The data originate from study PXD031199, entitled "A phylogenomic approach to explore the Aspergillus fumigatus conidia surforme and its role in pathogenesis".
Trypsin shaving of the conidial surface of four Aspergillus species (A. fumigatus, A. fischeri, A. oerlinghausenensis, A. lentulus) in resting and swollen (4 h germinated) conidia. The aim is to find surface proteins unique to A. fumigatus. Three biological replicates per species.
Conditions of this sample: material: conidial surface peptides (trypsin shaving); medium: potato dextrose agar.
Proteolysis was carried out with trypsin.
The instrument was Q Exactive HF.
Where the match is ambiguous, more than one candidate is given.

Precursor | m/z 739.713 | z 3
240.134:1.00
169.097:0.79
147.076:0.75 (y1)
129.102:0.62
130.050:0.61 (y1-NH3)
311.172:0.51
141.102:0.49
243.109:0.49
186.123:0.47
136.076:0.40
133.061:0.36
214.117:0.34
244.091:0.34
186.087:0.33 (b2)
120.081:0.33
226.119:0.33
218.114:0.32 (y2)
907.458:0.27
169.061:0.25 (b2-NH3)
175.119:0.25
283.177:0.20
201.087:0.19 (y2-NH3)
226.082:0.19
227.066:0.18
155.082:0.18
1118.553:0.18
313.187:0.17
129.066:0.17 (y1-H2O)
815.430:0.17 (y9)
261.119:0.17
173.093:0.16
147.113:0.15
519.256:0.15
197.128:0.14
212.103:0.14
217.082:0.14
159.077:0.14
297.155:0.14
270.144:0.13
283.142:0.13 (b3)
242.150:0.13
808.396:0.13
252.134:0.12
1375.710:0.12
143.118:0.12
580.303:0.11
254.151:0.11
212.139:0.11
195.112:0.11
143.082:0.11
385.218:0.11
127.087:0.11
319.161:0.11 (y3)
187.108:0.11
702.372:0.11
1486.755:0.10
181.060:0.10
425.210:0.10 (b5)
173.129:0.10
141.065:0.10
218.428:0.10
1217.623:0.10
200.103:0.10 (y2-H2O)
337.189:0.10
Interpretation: GQPAAAPPAAGREEVPATGGLTAQ, probability 0.90
Elemental formula: C94H153N29O33 | Calculated mass: 2216.1186 Da | Share of listed intensity explained: 21% | Bonds covered: 7 of 23 | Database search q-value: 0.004 | Specificity: one end was not made by the enzyme | Order taken from the database: G1-Q2, A6-V15, P16-L21